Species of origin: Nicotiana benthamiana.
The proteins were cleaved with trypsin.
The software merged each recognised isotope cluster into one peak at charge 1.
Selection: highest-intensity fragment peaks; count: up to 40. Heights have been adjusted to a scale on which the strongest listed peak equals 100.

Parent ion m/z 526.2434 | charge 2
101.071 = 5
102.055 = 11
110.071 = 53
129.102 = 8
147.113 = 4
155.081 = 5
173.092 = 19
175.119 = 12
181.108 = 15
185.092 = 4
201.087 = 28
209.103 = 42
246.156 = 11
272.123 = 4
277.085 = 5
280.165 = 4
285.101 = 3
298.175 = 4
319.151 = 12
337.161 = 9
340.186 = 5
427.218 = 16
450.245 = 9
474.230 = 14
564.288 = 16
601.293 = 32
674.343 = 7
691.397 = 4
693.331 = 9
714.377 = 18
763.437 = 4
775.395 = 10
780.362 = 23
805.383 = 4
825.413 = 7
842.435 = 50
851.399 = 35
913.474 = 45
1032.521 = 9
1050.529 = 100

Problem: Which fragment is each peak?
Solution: {"y1": 175.119, "y5": 564.288, "y6": 693.331, "y7": 780.362, "y8": 851.399, "b2": 201.087, "b3": 272.123, "a2": 173.092, "immonium E": 102.055}

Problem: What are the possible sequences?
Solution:
#1 AEASEGNAFR | near certain